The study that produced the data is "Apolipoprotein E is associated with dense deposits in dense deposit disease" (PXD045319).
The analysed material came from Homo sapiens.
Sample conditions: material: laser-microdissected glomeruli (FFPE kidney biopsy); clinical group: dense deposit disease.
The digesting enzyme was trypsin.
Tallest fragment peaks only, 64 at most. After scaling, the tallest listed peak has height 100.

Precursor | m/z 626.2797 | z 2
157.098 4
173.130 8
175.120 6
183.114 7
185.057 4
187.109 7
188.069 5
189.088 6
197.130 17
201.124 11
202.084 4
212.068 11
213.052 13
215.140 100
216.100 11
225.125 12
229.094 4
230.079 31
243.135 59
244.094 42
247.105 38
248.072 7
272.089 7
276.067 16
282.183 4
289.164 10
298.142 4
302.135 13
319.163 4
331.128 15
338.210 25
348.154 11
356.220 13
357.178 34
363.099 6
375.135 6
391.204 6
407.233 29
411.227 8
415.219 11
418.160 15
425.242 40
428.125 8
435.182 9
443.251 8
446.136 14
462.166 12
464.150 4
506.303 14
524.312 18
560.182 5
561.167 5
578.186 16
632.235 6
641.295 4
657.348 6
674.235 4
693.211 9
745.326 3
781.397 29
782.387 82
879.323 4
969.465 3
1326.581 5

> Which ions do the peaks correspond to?
247.105 = y2 +NN, 348.154 = y3 +T, 435.182 = y4 +S, 243.135 = b2 +EI, 356.220 = b3 +L, 443.251 = b4 +S, 657.348 = b6 +VD, 229.094 = y2-H2O, 230.079 = y2-NH3, 331.128 = y3-NH3, 418.160 = y4-NH3, 578.186 = y5-NH3, 693.211 = y6-NH3, 879.323 = y8-NH3, 225.125 = b2-H2O, 338.210 = b3-H2O, 425.242 = b4-H2O, 524.312 = b5-H2O, 215.140 = a2, 173.130 = internal LS-CO, 183.114 = internal LS-H2O, 187.109 = internal SV, 189.088 = internal ST, 201.124 = internal LS, 216.100 = internal TN, 248.072 = internal C[Carbamidomethyl]S, 276.067 = internal DC[Carbamidomethyl], 302.135 = internal SVD, 363.099 = internal DC[Carbamidomethyl]S, 375.135 = internal VDC[Carbamidomethyl], 415.219 = internal LSVD, 462.166 = internal SVDC[Carbamidomethyl], 464.150 = internal DC[Carbamidomethyl]ST

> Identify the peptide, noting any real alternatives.
EILSVDC[Carbamidomethyl]STNN [99%]

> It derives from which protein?
Clusterin (CLU, P10909), residues 307 to 317.